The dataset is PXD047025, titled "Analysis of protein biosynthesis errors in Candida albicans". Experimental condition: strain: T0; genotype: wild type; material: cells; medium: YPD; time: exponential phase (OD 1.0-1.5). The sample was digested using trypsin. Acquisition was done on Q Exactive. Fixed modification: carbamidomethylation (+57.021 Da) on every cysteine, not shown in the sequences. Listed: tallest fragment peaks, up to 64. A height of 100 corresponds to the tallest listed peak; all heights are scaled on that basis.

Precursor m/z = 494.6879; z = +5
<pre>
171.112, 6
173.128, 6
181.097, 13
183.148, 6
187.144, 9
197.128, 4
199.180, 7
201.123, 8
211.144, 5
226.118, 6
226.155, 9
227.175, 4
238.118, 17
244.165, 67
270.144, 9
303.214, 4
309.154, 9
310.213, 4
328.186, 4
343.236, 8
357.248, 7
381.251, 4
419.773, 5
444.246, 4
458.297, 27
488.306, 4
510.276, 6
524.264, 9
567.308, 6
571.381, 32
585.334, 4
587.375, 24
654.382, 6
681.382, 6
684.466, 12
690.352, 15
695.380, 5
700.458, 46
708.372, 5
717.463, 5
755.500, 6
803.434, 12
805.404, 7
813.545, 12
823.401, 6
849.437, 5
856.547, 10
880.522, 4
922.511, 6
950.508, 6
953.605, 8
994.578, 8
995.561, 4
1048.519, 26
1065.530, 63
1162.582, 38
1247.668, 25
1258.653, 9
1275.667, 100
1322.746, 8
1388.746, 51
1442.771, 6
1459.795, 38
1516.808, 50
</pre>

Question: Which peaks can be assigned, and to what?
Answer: 183.148 [internal PL-CO]; 199.180 [internal LL-CO]; 211.144 [internal PL]; 226.118 [b2-NH3]; 226.155 [y2-H2O]; 227.175 [internal LL]; 244.165 [y2]; 270.144 [internal PTA]; 357.248 [y3]; 419.773 [y8-H2O 2+]; 458.297 [y4]; 524.264 [b9-H2O 2+]; 571.381 [y5]; 585.334 [b5]; 684.466 [y6]; 755.500 [y7]; 849.437 [b16-NH3 2+]; 856.547 [y8]; 922.511 [a8]; 950.508 [b8]; 953.605 [y9]; 1065.530 [b9]; 1162.582 [b10]; 1247.668 [a11]; 1258.653 [b11-NH3]; 1275.667 [b11]; 1388.746 [b12]; 1442.771 [b13-NH3]; 1459.795 [b13]; 1516.808 [b14]

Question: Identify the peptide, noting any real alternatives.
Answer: NKDKVHDLDPLLAGPTAIITIPK
Match probability: 0.99
Probably mixed in: SSILVDLIK, 2+, precursor 494.31. Ions: 488.306 [y4]; 587.375 [y5]; 700.458 [y6]; 813.545 [y7]